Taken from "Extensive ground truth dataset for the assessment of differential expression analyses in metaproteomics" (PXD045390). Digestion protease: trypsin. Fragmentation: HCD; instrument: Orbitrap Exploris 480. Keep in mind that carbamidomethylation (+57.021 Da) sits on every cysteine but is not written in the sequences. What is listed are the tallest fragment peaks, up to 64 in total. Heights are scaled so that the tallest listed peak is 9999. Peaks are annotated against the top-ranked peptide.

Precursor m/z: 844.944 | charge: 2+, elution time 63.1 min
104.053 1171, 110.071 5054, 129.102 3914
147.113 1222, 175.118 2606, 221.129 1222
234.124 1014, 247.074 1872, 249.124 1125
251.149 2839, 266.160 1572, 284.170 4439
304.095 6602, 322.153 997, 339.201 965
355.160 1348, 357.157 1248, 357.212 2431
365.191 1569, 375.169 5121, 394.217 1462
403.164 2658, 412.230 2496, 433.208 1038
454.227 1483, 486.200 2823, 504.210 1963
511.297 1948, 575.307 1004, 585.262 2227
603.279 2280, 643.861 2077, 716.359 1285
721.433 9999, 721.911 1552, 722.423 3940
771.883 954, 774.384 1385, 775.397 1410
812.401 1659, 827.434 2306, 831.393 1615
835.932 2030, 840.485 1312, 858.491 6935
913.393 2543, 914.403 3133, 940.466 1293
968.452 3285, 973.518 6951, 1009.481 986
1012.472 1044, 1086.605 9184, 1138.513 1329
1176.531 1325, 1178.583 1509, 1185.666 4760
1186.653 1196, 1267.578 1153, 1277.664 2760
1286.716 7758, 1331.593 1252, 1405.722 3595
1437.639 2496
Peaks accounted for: 147.113 -> y1+ +K, 284.170 -> y2+ +H, 412.230 -> y3+ +Q, 511.297 -> y4+ +V, 721.433 -> y6+ +PL, 858.491 -> y7+ +H, 973.518 -> y8+ +D, 1086.605 -> y9+ +I, 1185.666 -> y10+ +V, 1286.716 -> y11+ +T, 643.861 -> y11++, 721.911 -> y13++ +GV, 247.074 -> b2+ +MD, 304.095 -> b3+ +G, 403.164 -> b4+ +V, 504.210 -> b5+ +T, 603.279 -> b6+ +V, 716.359 -> b7+ +I, 831.393 -> b8+ +D, 968.452 -> b9+ +H, 1178.583 -> b11+ +PL, 1277.664 -> b12+ +V, 1405.722 -> b13+ +Q, 771.883 -> b14++ +H, 129.102 -> y1-H2O+, 266.160 -> y2-H2O+, 394.217 -> y3-H2O+, 486.200 -> b5-H2O+, 585.262 -> b6-H2O+, 375.169 -> a4+, 835.932 -> prec-H2O++, 357.212 -> internal-GVTV, 365.191 -> internal-VQH, 104.053 -> imm. M, 110.071 -> imm. H
Match: MDGVTVIDHPLVQHK, probability 99%
Elemental formula: C74H121N21O22S
Matched intensity: 72%
Cleavages seen: 12 of 14
Observed mass: 1687.873 Da